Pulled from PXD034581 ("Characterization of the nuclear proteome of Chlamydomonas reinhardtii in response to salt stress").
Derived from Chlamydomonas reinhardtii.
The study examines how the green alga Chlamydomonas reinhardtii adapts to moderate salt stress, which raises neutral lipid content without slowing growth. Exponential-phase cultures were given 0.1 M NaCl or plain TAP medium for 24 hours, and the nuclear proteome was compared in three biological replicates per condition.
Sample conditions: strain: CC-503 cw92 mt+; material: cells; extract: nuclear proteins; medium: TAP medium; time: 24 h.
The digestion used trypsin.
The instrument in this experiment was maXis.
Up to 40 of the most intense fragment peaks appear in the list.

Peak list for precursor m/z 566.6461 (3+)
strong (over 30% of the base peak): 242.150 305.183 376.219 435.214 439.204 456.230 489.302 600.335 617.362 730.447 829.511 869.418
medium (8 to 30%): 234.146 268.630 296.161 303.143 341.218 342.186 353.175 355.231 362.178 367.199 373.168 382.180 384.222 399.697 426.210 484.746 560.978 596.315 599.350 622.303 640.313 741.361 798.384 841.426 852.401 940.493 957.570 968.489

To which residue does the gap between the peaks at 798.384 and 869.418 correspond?
Gap 71.034: alanine (A), residue mass 71.037.

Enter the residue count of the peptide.
Residues: 17.

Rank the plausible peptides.
1) QGRNPSTGAVLQIAASK (confident)

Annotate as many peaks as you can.
234.146: y2, 242.150: LQ internal, 268.630: b5-NH3^2+, 305.183: y3, 341.218: VLQ internal, 342.186: b3, 355.231: LQI internal, 362.178: b7-H2O^2+, 376.219: y4, 384.222: QIAA internal, 399.697: b8^2+, 426.210: b9-H2O^2+, 435.214: b9^2+, 439.204: b4-NH3, 456.230: b4, 484.746: b10^2+, 489.302: y5, 560.978: precursor-NH3^3+, 596.315: b12-H2O^2+, 599.350: y6-H2O, 600.335: y6-NH3, 617.362: y6, 622.303: b6-H2O, 640.313: b6, 730.447: y7, 741.361: b7, 798.384: b8, 829.511: y8, 841.426: a9, 852.401: b9-NH3, 869.418: b9, 940.493: a10, 957.570: y10, 968.489: b10

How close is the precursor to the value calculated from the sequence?
From the calculated m/z, 566.6480, an error of -3.3 ppm follows.